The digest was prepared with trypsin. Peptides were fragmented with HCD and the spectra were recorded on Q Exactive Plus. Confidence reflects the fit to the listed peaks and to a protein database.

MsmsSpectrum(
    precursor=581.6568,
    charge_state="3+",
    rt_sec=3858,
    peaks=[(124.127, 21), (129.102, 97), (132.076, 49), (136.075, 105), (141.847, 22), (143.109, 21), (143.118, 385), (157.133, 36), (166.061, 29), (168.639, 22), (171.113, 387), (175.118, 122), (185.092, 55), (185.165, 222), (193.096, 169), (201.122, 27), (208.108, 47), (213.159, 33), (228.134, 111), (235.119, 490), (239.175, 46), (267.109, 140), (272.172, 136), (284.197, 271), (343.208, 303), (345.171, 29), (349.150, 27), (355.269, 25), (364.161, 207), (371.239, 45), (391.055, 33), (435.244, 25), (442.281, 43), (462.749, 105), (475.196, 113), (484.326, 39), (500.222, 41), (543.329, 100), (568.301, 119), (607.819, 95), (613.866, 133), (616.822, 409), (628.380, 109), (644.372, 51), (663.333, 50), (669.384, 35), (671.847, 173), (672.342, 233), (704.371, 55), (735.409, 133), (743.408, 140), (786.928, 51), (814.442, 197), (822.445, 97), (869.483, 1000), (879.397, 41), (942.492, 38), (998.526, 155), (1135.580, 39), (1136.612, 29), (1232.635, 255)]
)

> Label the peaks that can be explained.
y1	175.118
y3	343.208
y4	442.281
y5	543.329
y6	644.372
y9	869.483
y9++	435.244
y10	998.526
y11	1135.580
y11++	568.301
y12	1232.635
y12++	616.822
y15++	786.928
y16++	822.445
b2	171.113
b3	284.197
y12-H2O++	607.819
y13-H2O++	671.847
y13-NH3++	672.342
a2	143.118
internal LV-CO	185.165
internal TV	201.122
internal LV	213.159
internal VQ	228.134
internal PH	235.119
internal HE	267.109
internal PHE	364.161

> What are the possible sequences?
- VALVQPHEPGATTVPAR (very strong)

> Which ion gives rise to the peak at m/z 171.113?
The m/z 171.113 peak is b2, meaning the first 2 residues (VA), charge 1+.

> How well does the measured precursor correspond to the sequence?
Computed m/z 581.6564, giving +0.6 ppm error.

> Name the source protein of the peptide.
Beta sliding clamp (dnaN, P0A990, Escherichia coli), residues 57 to 73.

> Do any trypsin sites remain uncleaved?
None were missed.